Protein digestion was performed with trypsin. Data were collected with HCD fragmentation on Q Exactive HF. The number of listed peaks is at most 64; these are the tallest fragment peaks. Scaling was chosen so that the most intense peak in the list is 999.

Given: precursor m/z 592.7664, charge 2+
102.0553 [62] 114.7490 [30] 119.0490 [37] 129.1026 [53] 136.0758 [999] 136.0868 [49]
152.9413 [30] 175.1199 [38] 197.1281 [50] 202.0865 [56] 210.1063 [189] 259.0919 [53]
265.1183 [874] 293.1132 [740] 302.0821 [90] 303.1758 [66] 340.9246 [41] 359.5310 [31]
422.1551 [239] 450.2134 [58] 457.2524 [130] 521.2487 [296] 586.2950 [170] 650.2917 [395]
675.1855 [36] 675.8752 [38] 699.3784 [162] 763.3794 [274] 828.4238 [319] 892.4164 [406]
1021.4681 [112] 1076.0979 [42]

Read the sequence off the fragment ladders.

A neutral mass of 1183.518 Da follows from the precursor at m/z 592.7664 with charge 2+.

y-ion ladder, read starting at the C-terminus, from H2O plus a proton (19.018):
y1 175.1199: +156.1021 = R
y2 303.1758: +128.0559 = Q
y3 450.2134: +147.0376 = M(+15.99)
y4 521.2487: +71.0353 = A
y5 650.2917: +129.0430 = E
y6 763.3794: +113.0877 = L/I
y7 892.4164: +129.0370 = E
y8 1021.4681: +129.0517 = E
Taking the last y ion from MH+ leaves 163.06 = Y

From the N-terminus, the b series, with one proton (1.007) as its origin:
b2 293.1132: +292.1059 = a gap that could be E + Y
b3 422.1551: +129.0419 = E

So the match is YEELEAM[Oxidation]QR, and its mass works out to 1183.518 Da. These steps cannot tell L from I.

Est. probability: 99%
Marked peaks: 175.1199 (y_1+), 303.1758 (y_2+), 450.2134 (y_3+), 521.2487 (y_4+), 650.2917 (y_5+), 763.3794 (y_6+), 892.4164 (y_7+), 1021.4681 (y_8+), 293.1132 (b_2+), 422.1551 (b_3+), 457.2524 (y_4-CH4SO+), 586.2950 (y_5-CH4SO+), 699.3784 (y_6-CH4SO+), 828.4238 (y_7-CH4SO+), 265.1183 (a_2+), 259.0919 (int. EE), 102.0553 (imm. E), 136.0758 (imm. Y)